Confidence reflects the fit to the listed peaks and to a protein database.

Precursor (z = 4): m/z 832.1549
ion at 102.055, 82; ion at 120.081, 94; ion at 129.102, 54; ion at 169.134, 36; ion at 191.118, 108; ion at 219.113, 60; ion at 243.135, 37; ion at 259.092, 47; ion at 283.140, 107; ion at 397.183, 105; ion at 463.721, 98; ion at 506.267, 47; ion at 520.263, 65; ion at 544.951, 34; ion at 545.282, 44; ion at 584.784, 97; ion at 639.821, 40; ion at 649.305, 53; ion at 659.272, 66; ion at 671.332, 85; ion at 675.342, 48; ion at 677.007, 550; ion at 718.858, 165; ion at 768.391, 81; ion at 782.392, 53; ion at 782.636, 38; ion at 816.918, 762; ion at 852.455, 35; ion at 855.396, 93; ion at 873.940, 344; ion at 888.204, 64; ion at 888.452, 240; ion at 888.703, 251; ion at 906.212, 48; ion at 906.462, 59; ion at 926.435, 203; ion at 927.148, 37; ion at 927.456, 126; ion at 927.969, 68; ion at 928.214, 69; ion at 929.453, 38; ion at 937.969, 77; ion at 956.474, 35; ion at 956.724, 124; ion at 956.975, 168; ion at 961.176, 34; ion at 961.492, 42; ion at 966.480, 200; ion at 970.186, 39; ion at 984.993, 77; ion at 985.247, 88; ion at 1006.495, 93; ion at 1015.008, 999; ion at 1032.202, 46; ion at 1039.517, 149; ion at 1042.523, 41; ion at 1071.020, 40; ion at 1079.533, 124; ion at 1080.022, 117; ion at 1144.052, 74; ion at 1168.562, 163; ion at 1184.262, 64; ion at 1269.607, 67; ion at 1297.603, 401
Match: SGGDEGRPVALEEPGQNPVSAAFRQVAEQCAR
Confidence: probable, 90%
PTMs: none | Molecular formula: C138H221N45O49S | Precursor error: -0.0 ppm | Intensity explained: 73% | Cleavages seen: 14 of 31 | Protein match: Iron-sulfur cluster carrier protein (Amuc_2037, B2UP76) | Residues: 322-353 | Taxon: Akkermansia muciniphila | Measured neutral mass: 3324.590 Da
Assigned peaks: 1015.008 y19^2; 816.918 y15^2; 677.007 y19^3; 1297.603 b13; 873.940 y16^2; 926.435 b10; 966.480 y18^2; 718.858 y13^2; 1168.562 b12; 1039.517 b11; 1079.533 y20^2; 191.118 internal AF-CO; 283.140 internal PGQ; 397.183 internal PGQN; 463.721 b10^2; 584.784 b12^2; 120.081 F immonium; 855.396 b9; 1006.495 y19-NH3^2; 102.055 E immonium; 768.391 y14^2; 937.969 y17^2; 1144.052 y21^2; 1269.607 a13; 659.272 b7; 520.263 b11^2; 219.113 internal AF; 649.305 b13^2; 675.342 y12^2; 259.092 internal EE; 545.282 y15^3 13C; 1042.523 y9-H2O; 1071.020 y20-NH3^2; 639.821 y11^2; 929.453 y17-NH3^2; 243.135 internal LE; 544.951 y15^3

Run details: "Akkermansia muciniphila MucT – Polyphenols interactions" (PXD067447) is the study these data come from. Sample species: Akkermansia muciniphila ATCC BAA-835. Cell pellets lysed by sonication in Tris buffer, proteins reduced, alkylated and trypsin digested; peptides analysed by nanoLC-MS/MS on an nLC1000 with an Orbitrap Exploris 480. The sample: strain: MucT (ATCC BAA-835); material: cells; medium: basal medium; treatment: vehicle control; time: 21 h. The digest was prepared with trypsin. Instrument and fragmentation method: Orbitrap Exploris 480, HCD.